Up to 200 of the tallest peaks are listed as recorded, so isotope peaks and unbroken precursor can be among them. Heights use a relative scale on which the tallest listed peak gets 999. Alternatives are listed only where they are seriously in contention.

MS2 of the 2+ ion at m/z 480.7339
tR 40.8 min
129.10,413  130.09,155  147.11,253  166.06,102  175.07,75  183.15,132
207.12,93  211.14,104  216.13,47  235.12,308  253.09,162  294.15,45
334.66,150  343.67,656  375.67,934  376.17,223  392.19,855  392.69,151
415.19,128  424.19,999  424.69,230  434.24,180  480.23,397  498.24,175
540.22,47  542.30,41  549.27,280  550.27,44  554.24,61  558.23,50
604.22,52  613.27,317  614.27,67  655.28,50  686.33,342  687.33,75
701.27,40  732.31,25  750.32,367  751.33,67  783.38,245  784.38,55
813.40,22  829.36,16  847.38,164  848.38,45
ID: IPHDFGM(+15.99)K
ID confidence: 0.99
Runners-up: none close
Modified residues: oxidation on M7 | Molecular formula: C43H65N11O12S | Monoisotopic mass: 959.4535 Da | Error: -0.3 ppm | Explained intensity: 93% | Organism: Homo sapiens | Observed mass: 959.453 Da | Termini: one end was not made by the enzyme
Fragment ions:
147.11 → y(1)
294.15 → y(2)
498.24 → y(4)
613.27 → y(5)
750.32 → y(6)
375.67 → y(6)²⁺
847.38 → y(7)
424.19 → y(7)²⁺
211.14 → b(2)
129.10 → y(1)-H2O
130.09 → y(1)-NH3
434.24 → y(4)-CH4SO
480.23 → y(4)-H2O
549.27 → y(5)-CH4SO
686.33 → y(6)-CH4SO
732.31 → y(6)-H2O
343.67 → y(6)-CH4SO²⁺
783.38 → y(7)-CH4SO
829.36 → y(7)-H2O
392.19 → y(7)-CH4SO²⁺
415.19 → y(7)-H2O²⁺
183.15 → a(2)
207.12 → internal PH-CO
235.12 → internal PH
253.09 → internal HD
554.24 → internal PHDFG
701.27 → internal PHDFGM(+15.99)
376.17 → y(6)²⁺+i
392.69 → y(7)-CH4SO²⁺+i
424.69 → y(7)²⁺+i
550.27 → y(5)-CH4SO+i
614.27 → y(5)+i
687.33 → y(6)-CH4SO+i
751.33 → y(6)+i
784.38 → y(7)-CH4SO+i
848.38 → y(7)+i

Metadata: The biological source of the sample is Homo sapiens. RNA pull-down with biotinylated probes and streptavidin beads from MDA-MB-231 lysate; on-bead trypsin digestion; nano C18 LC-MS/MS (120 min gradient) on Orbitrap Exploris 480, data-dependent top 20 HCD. The sample: strain: MDA-MB-231; material: cell lysate; extract: RNA pull-down with biotinylated antisense probe, on-bead tryptic digest. Proteins were cut into peptides with trypsin. Acquired on Orbitrap Exploris 480 with HCD.